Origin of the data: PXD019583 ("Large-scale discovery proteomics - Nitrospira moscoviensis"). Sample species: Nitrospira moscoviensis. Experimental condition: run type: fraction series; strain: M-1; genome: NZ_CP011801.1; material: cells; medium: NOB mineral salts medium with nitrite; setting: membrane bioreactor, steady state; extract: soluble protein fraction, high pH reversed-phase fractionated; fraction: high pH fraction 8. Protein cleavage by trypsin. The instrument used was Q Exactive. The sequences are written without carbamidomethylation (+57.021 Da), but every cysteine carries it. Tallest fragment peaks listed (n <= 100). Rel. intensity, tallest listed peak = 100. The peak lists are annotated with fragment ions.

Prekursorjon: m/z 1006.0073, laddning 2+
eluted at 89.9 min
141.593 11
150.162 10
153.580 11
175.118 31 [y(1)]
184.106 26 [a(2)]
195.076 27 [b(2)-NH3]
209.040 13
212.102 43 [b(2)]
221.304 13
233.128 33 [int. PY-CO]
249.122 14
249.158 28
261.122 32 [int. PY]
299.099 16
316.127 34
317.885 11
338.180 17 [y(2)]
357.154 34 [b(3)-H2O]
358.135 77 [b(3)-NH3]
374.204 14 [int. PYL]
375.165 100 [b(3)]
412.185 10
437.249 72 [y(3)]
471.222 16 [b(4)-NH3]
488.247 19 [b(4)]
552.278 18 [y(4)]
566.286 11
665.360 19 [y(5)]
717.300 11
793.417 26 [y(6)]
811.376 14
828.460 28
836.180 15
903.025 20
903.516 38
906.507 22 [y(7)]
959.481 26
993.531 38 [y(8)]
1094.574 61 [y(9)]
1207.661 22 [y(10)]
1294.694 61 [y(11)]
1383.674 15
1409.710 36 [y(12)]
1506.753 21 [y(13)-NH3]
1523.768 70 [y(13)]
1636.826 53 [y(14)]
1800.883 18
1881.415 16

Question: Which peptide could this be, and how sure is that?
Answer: NPYLNDSLTSLQLDVYR
Match probability: 99%
Not ruled out: none